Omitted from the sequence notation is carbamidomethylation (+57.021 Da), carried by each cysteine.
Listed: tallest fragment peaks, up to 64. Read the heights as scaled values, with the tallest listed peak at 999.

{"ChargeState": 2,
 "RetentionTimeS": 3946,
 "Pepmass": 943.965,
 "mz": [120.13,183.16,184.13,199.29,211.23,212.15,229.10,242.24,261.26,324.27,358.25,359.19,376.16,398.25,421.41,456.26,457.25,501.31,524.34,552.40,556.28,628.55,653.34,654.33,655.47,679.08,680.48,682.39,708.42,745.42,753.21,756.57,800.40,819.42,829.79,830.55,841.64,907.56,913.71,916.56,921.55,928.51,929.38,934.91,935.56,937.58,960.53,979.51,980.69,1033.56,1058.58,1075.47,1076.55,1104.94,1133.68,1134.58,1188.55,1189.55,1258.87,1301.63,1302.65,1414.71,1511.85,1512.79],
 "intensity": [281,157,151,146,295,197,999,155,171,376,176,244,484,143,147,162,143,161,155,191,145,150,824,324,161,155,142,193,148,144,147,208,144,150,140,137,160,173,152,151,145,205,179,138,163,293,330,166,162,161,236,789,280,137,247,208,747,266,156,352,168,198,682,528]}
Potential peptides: {"NNFPLLIDCFPGTHNK": "99%"}
Intensity explained: 59%
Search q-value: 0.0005
Species: Homo sapiens
Termini: one end was not made by the enzyme
Residues the ladder does not order: G12-T13, N15-K16
Assigned peaks: Imm-F (120.13) | b2-H2O (211.23) | b2 (229.10) | y2 (261.26) | b3-H2O (358.25) | b3-NH3 (359.19) | b3 (376.16) | y3 (398.25) | b4-NH3 (456.26) | y5 (556.28) | y6 (653.34) | y6 13C (654.33) | b6-NH3 (682.39) | y13++ (756.57) | y7 (800.40) | parent-H2O++ (934.91) | y8 (960.53) | y9 (1075.47) | y9 13C (1076.55) | y10 (1188.55) | y10 13C (1189.55) | y11 (1301.63) | y11 13C (1302.65) | y12 (1414.71) | y13 (1511.85) | y13 13C (1512.79)

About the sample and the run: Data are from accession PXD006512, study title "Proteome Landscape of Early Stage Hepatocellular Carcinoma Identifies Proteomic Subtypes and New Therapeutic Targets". The analysed material came from Homo sapiens. Enzymatic digestion was performed using trypsin. The fragmentation method was HCD, and the measurements were made on Orbitrap Fusion. The fragment scans are low resolution (about ±0.5 m/z).